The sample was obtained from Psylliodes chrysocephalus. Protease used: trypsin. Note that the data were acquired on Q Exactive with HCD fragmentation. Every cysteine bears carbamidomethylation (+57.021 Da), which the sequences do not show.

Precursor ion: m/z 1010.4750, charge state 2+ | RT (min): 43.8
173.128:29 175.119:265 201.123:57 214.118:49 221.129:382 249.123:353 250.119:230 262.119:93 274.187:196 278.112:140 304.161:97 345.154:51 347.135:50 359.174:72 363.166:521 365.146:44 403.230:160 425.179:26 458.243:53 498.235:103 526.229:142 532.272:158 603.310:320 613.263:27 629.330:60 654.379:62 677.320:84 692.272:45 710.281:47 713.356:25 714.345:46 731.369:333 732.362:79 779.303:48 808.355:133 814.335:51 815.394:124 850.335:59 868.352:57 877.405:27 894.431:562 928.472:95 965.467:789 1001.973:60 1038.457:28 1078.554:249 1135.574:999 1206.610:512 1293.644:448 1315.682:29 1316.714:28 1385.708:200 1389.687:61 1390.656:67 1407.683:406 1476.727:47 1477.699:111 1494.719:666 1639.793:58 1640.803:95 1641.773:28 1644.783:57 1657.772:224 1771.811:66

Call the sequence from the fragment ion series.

The neutral mass calculated from the precursor m/z 1010.4750 and charge 2+ is 2018.935 Da.

Start at 19.018 (water plus a proton) and follow the y series from the C-terminus:
y1 175.119: +156.101 = R
y2 274.187: +99.068 = V
y3 403.230: +129.043 = E
y4 532.272: +129.042 = E
y5 603.310: +71.038 = A
y6 731.369: +128.059 = Q
y7 894.431: +163.062 = Y
y8 965.467: +71.036 = A
y9 1078.554: +113.087 = L/I
y10 1135.574: +57.020 = G
y11 1206.610: +71.036 = A
y12 1293.644: +87.034 = S
y13 1407.683: +114.039 = N
y14 1494.719: +87.036 = S
y15 1657.772: +163.053 = Y
y16 1771.811: +114.039 = N
From: last y ion; to: whole peptide (MH+); difference: 248.13 = a gap consistent with F + T

b series from the N-terminal end, starting value H+ (1.007):
b2 249.123: +248.116 = a gap consistent with F + T
b3 363.166: +114.043 = N
b4 526.229: +163.063 = Y
b5 613.263: +87.034 = S
b7 814.335: +201.072 = a gap consistent with N + S

The steps fix <248.116>NYSNSAGLAYQAEEVR, where a mass stands for residues that they leave open. L = Leu or Ile.

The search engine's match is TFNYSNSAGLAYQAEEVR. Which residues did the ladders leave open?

TF accounts for the 248.116 gap (calc. 248.116).
Calculated mass 2018.933 Da; observed 2018.935 Da.

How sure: very high, 99%
Peak assignments:
ion	m/z
y1	175.119
a2	221.129
b2	249.123
int(NY-28)	250.119
int(FN)	262.119
y2	274.187
int(NY)	278.112
b3-18	345.154
int(NYS-18)	347.135
b3	363.166
int(NYS)	365.146
y3	403.230
int(FNY)	425.179
a4	498.235
b4	526.229
y4	532.272
y5	603.310
b5	613.263
b6-17	710.281
y6-18	713.356
y6-17	714.345
y6	731.369
b7	814.335
b8-17	868.352
y7-17	877.405
y7	894.431
y8	965.467
b10-17	1038.457
y9	1078.554
y10	1135.574
y11	1206.610
y12	1293.644
y13-18	1389.687
y13-17	1390.656
y13	1407.683
y14-17	1477.699
y14	1494.719
y15	1657.772
y16	1771.811